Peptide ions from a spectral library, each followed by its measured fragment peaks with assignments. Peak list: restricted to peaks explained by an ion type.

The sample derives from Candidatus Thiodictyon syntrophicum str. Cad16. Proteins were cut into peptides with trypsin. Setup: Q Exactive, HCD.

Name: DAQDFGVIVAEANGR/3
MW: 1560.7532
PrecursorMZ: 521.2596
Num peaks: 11
120.081 5 Imm-F
159.076 10 a2+
187.071 6 b2+
315.130 7 b3+
417.221 45 y4+
419.192 8 internal-DFGV
546.264 31 y5+
617.300 100 y6+
716.372 32 y7+
733.315 16 b7+
829.450 13 y8+
Confidence: almost certain, 99%